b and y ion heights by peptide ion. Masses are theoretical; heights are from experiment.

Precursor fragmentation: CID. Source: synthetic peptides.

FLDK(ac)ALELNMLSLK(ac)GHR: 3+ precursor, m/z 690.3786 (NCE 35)
(261.16 0.05) [b2];
(369.20 0.03) [y3];
(376.19 0.02) [b3];
(430.23 0.01) [b7^2+];
(486.77 0.02) [b8^2+];
(492.28 0.02) [y8^2+];
(539.30 0.05) [y4];
(546.29 0.07) [b4];
(549.30 0.03) [y9^2+];
(605.84 0.06) [y10^2+];
(609.32 0.03) [b10^2+];
(617.33 0.08) [b5];
(652.39 0.05) [y5];
(665.86 0.04) [b11^2+];
(670.36 0.15) [y11^2+];
(709.37 0.02) [b12^2+];
(726.90 0.26) [y12^2+];
(730.41 0.04) [b6];
(739.42 0.05) [y6];
(762.42 0.37) [y13^2+];
(765.92 0.01) [b13^2+];
(847.47 0.17) [y14^2+];
(852.51 0.02) [y7];
(859.46 0.03) [b7];
(879.48 0.02) [b15^2+];
(904.99 1.00) [y15^2+];
(948.01 0.02) [b16^2+];
(961.53 0.08) [y16^2+];
(972.54 0.01) [b8];
(983.55 0.03) [y8];
(1086.58 0.01) [b9];
(1217.62 0.01) [b10]

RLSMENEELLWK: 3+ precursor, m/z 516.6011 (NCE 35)
(147.11 0.07) [y1];
(179.12 0.02) [b3^2+];
(223.64 0.02) [y3^2+];
(244.64 0.09) [b4^2+];
(270.19 0.09) [b2];
(280.18 0.02) [y4^2+];
(309.16 0.11) [b5^2+];
(333.19 0.65) [y2];
(344.71 0.05) [y5^2+];
(357.22 0.14) [b3];
(366.18 0.14) [b6^2+];
(409.23 0.11) [y6^2+];
(430.70 0.51) [b7^2+];
(446.28 0.67) [y3];
(466.25 0.53) [y7^2+];
(488.26 1.00) [b4];
(495.22 0.67) [b8^2+];
(530.77 0.09) [y8^2+];
(551.76 0.61) [b9^2+];
(559.36 0.63) [y4];
(596.29 0.02) [y9^2+];
(608.31 0.63) [b10^2+];
(617.31 0.40) [b5];
(639.81 0.02) [y10^2+];
(688.40 0.67) [y5];
(701.35 0.61) [b11^2+];
(731.35 0.25) [b6];
(817.45 0.21) [y6];
(860.39 0.07) [b7];
(931.49 0.11) [y7];
(989.44 0.05) [b8];
(1102.52 0.04) [b9];
(1215.60 0.05) [b10]

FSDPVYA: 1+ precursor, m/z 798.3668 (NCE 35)
(253.12 0.02) [y2];
(350.13 0.02) [b3];
(447.19 0.02) [b4];
(449.24 0.24) [y4];
(546.26 0.39) [b5];
(564.27 0.07) [y5];
(709.32 1.00) [b6]

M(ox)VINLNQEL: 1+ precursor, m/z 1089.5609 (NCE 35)
(360.20 0.08) [b3];
(389.20 0.03) [y3];
(474.24 0.13) [b4];
(503.25 0.08) [y4];
(587.32 0.58) [b5];
(616.33 0.06) [y5];
(701.37 0.21) [b6];
(730.37 0.44) [y6];
(829.42 0.50) [b7];
(843.46 0.25) [y7];
(942.53 0.06) [y8];
(958.47 1.00) [b8]

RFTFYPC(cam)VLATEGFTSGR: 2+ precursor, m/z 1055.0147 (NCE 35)
(319.17 0.02) [y3];
(405.22 0.04) [b3];
(420.22 0.04) [y4];
(463.22 0.04) [y9^2+];
(552.29 0.15) [b4];
(567.29 0.04) [y5];
(569.30 0.04) [y11^2+];
(592.80 0.04) [b9^2+];
(624.31 1.00) [y6];
(628.32 0.04) [b10^2+];
(649.31 0.04) [y12^2+];
(697.84 0.06) [y13^2+];
(715.36 0.38) [b5];
(743.36 0.06) [b12^2+];
(753.35 0.13) [y7];
(779.37 0.11) [y14^2+];
(812.41 0.06) [b6];
(845.41 0.02) [b14^2+];
(854.40 0.19) [y8];
(895.93 0.06) [b15^2+];
(903.43 0.04) [y16^2+];
(925.44 0.23) [y9];
(939.45 0.04) [b16^2+];
(967.96 0.06) [b17^2+];
(972.44 0.11) [b7];
(976.96 0.04) [y17^2+];
(1038.52 0.66) [y10];
(1071.51 0.13) [b8];
(1137.59 0.11) [y11];
(1184.59 0.30) [b9];
(1255.63 0.28) [b10];
(1297.62 0.09) [y12];
(1356.68 0.15) [b11];
(1394.67 0.83) [y13];
(1485.72 0.89) [b12];
(1542.74 0.11) [b13];
(1557.74 0.15) [y14];
(1689.81 0.09) [b14];
(1704.81 0.11) [y15];
(1790.86 0.06) [b15];
(1805.85 0.13) [y16];
(1877.89 0.02) [b16];
(1934.91 0.09) [b17];
(1952.92 0.17) [y17]

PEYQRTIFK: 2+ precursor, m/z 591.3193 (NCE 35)
(227.10 0.32) [b2];
(294.18 0.46) [y2];
(332.71 0.01) [y5^2+];
(337.67 0.04) [b5^2+];
(388.19 0.14) [b6^2+];
(390.17 0.11) [b3];
(407.27 0.06) [y3];
(444.73 0.25) [b7^2+];
(478.27 0.74) [y7^2+];
(508.31 0.12) [y4];
(518.22 0.23) [b4];
(542.79 0.25) [y8^2+];
(664.41 0.14) [y5];
(674.33 0.18) [b5];
(775.37 0.20) [b6];
(792.47 0.24) [y6];
(888.46 0.94) [b7];
(955.54 1.00) [y7];
(1035.53 0.68) [b8];
(1084.58 0.13) [y8]

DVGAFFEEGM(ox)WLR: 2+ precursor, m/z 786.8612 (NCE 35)
(272.12 0.11) [b3];
(288.20 0.10) [y2];
(343.16 0.21) [b4];
(474.28 0.26) [y3];
(490.23 0.29) [b5];
(542.25 0.03) [y8^2+];
(615.78 0.08) [y9^2+];
(621.32 0.15) [y4];
(637.30 0.31) [b6];
(651.30 0.09) [y10^2+];
(678.34 0.53) [y5];
(679.81 0.56) [y11^2+];
(729.35 0.05) [y12^2+];
(766.34 0.25) [b7];
(807.38 0.48) [y6];
(895.38 0.27) [b8];
(936.42 0.76) [y7];
(952.40 0.07) [b9];
(1083.49 1.00) [y8];
(1099.44 0.19) [b10];
(1230.56 0.75) [y9];
(1285.52 0.10) [b11];
(1301.60 0.03) [y10];
(1358.62 0.09) [y11];
(1398.60 0.32) [b12]

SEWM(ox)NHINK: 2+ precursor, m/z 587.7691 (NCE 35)
(217.08 0.10) [b2];
(261.16 0.19) [y2];
(374.24 0.10) [y3];
(386.69 0.04) [y6^2+];
(401.15 0.85) [b6^2+];
(403.16 0.10) [b3];
(457.69 0.02) [b7^2+];
(479.73 1.00) [y7^2+];
(511.30 0.13) [y4];
(514.72 0.19) [b8^2+];
(544.25 0.13) [y8^2+];
(550.20 0.13) [b4];
(625.34 0.23) [y5];
(772.38 0.38) [y6];
(801.30 0.17) [b6];
(914.38 0.33) [b7];
(958.46 0.21) [y7];
(1028.43 0.17) [b8]

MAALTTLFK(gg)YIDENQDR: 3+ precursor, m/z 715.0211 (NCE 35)
(203.08 0.02) [b2];
(274.12 0.13) [b3];
(290.15 0.02) [y2];
(331.15 0.02) [y5^2+];
(387.21 0.06) [b4];
(388.66 0.02) [y6^2+];
(418.20 0.04) [y3];
(445.20 0.02) [y7^2+];
(488.25 0.06) [b5];
(526.74 0.04) [y8^2+];
(532.25 0.10) [y4];
(546.30 0.02) [b9^2+];
(589.30 0.03) [b6];
(627.83 0.05) [b10^2+];
(647.80 0.11) [y9^2+];
(661.29 0.12) [y5];
(684.37 0.12) [b11^2+];
(702.39 0.12) [b7];
(721.34 0.04) [y10^2+];
(741.89 0.02) [b12^2+];
(776.32 0.24) [y6];
(777.88 0.17) [y11^2+];
(806.41 0.03) [b13^2+];
(828.40 0.37) [y12^2+];
(849.45 0.03) [b8];
(863.43 0.02) [b14^2+];
(878.93 1.00) [y13^2+];
(889.40 0.11) [y7];
(927.46 0.03) [b15^2+];
(935.47 0.20) [y14^2+];
(970.99 0.53) [y15^2+];
(1006.51 0.46) [y16^2+];
(1052.46 0.08) [y8];
(1091.59 0.03) [b9];
(1254.66 0.02) [b10]

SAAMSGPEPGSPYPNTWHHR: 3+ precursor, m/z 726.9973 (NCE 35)
(230.11 0.04) [b3];
(361.15 0.04) [b4];
(448.19 0.06) [b5];
(449.24 0.02) [y3];
(474.23 0.05) [y7^2+];
(505.21 0.08) [b6];
(604.29 0.07) [y9^2+];
(647.81 0.02) [y10^2+];
(789.37 0.02) [y13^2+];
(837.89 0.88) [y14^2+];
(866.40 0.80) [y15^2+];
(909.92 1.00) [y16^2+];
(947.46 0.03) [y7];
(972.41 0.01) [b11];
(975.44 0.21) [y17^2+];
(1002.94 0.02) [b19^2+];
(1010.96 0.13) [y18^2+]

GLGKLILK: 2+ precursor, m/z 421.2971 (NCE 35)
(147.11 0.17) [y1];
(171.11 0.17) [b2];
(260.20 0.15) [y2];
(307.73 0.04) [y5^2+];
(336.24 0.60) [y6^2+];
(356.23 0.06) [b4];
(373.28 0.08) [y3];
(392.79 0.21) [y7^2+];
(469.31 0.08) [b5];
(486.36 0.21) [y4];
(582.40 0.27) [b6];
(614.46 0.10) [y5];
(671.48 1.00) [y6];
(695.48 0.54) [b7]

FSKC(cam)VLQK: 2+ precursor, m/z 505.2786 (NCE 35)
(147.11 0.08) [y1];
(235.11 0.20) [b2];
(244.17 0.03) [y4^2+];
(262.12 0.08) [b4^2+];
(275.17 0.28) [y2];
(311.65 0.01) [b5^2+];
(324.18 0.01) [y5^2+];
(363.20 0.02) [b3];
(368.20 0.02) [b6^2+];
(388.26 0.60) [y3];
(431.74 0.07) [y7^2+];
(432.23 0.07) [b7^2+];
(487.32 0.34) [y4];
(622.30 0.13) [b5];
(647.35 0.03) [y5];
(735.39 0.18) [b6];
(775.45 1.00) [y6];
(862.48 0.02) [y7];
(863.44 0.10) [b7]

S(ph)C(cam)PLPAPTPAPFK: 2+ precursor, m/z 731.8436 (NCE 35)
(294.18 0.04) [y2];
(328.04 0.06) [b2];
(391.23 0.14) [y3];
(425.09 0.03) [b3];
(462.27 0.03) [y4];
(463.26 0.09) [y9^2+];
(519.80 0.03) [y10^2+];
(538.17 0.12) [b4];
(559.32 0.16) [y5];
(568.33 0.34) [y11^2+];
(635.23 0.02) [b5];
(648.34 0.03) [y12^2+];
(660.37 0.06) [y6];
(706.26 0.07) [b6];
(757.42 0.29) [y7];
(828.46 0.04) [y8];
(904.36 0.02) [b8];
(925.51 1.00) [y9];
(1038.60 0.10) [y10];
(1072.45 0.09) [b10];
(1135.65 0.27) [y11];
(1316.57 0.03) [b12]